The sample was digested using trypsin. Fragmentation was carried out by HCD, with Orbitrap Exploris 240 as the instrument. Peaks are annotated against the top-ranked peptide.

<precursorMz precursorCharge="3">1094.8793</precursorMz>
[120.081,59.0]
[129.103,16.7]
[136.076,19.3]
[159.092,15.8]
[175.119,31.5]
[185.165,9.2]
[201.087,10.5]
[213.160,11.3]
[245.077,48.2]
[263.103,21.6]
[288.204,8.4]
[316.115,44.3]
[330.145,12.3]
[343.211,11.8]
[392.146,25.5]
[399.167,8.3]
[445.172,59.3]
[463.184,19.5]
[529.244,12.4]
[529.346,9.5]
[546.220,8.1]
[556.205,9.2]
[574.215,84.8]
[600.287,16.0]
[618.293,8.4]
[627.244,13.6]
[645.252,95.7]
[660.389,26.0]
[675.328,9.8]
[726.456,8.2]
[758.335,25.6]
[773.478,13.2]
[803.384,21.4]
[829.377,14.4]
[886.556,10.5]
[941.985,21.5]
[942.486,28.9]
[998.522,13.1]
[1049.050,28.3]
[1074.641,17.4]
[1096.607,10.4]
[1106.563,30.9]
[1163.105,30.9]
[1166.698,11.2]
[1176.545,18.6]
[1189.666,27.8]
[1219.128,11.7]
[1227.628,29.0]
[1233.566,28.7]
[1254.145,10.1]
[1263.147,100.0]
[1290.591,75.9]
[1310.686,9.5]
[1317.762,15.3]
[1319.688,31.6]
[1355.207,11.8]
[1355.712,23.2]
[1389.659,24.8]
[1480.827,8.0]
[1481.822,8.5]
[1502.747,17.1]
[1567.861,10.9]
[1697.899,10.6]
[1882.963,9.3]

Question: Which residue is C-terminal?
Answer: R (arginine).

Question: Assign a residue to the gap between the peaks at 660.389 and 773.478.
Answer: The gap amounts to 113.089; the matching residue is leucine or isoleucine (L/I) at residue mass 113.084.

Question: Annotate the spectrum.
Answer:
120.081,imm(F)
136.076,imm(Y)
175.119,y1
201.087,int. EA
245.077,int. DE
263.103,int. FD
288.204,y2
316.115,int. DEA
330.145,b3
392.146,int. FDE
445.172,b4
463.184,int. AFDE
529.346,y4
546.220,a5
556.205,b5-H2O
574.215,b5
627.244,b6-H2O
645.252,b6
660.389,y5
758.335,b7
773.478,y6
829.377,b8
886.556,y7
941.985,y16^2+
942.486,y16^2+ M+1
998.522,y17^2+
1049.050,y18^2+
1074.641,y9
1106.563,y19^2+
1163.105,y20^2+
1189.666,y10
1227.628,y21^2+
1254.145,y22-H2O^2+
1263.147,y22^2+
1310.686,y23-H2O^2+
1317.762,y11
1319.688,y23^2+
1355.207,y24^2+
1355.712,y24^2+ M+1
1480.827,y12
1481.822,y12 M+1
1567.861,y13
1882.963,y16

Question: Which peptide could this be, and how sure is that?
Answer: [-17.0265]-QAFDEAIAELDTLGEESYKDSTLIMQLLR - almost certain, 99%

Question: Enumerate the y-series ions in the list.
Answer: y1, y2, y4, y5, y6, y7, y9, y10, y11, y12, y13, y16, y17, y18, y19, y20, y21, y22, y23 and y24.

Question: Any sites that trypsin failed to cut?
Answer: Count: 1. Location: after K19.